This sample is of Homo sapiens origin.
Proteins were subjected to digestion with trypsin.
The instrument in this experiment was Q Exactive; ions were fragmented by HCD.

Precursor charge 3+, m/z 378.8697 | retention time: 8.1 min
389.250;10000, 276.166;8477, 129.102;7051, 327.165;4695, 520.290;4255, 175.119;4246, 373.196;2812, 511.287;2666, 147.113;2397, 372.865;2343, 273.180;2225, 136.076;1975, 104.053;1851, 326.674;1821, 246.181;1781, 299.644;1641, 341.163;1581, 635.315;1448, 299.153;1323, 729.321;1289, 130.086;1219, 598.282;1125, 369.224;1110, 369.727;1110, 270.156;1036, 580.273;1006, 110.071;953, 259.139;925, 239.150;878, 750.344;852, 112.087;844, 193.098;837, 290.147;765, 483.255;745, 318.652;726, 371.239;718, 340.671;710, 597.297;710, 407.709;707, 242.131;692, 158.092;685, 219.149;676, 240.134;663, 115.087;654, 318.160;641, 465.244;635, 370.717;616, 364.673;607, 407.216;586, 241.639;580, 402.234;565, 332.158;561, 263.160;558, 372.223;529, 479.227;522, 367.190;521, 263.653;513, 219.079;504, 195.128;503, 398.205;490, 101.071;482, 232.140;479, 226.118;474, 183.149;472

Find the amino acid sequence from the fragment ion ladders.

Since the precursor at m/z 378.8697 has charge 3+, its neutral mass is 1133.587 Da.

y series (read from the C-terminus; start 19.018, water plus a proton):
y1 175.119: +156.101 = R
y2 276.166: +101.047 = T
y3 389.250: +113.084 = L/I
y4 520.290: +131.040 = M
y5 635.315: +115.025 = D
y6 750.344: +115.029 = D
Gap between the last y ion and the whole peptide (MH+): 384.25 = residues left unassigned

Result: [gap 384.25]DDMLTR, incomplete where a mass is shown. L is written for L/I.

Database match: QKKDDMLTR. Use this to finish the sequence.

Gap 384.25 -> QKK (384.249)
The whole peptide comes to 1133.586 Da, against 1133.587 measured.

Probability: 0.99
Annotated peaks:
175.119: y1
276.166: y2
389.250: y3
195.128: y3++
520.290: y4
635.315: y5
318.160: y5++
750.344: y6
158.092: y1-NH3
259.139: y2-NH3
371.239: y3-H2O
372.223: y3-NH3
239.150: b2-H2O
240.134: b2-NH3
483.255: b4-NH3
241.639: b4-H2O++
242.131: b4-NH3++
597.297: b5-H2O
598.282: b5-NH3
299.153: b5-H2O++
299.644: b5-NH3++
729.321: b6-NH3
364.673: b6-H2O++
101.071: a1
372.865: p-H2O+++
373.196: p-NH3+++
104.053: Imm-M
112.087: Imm-R-NH3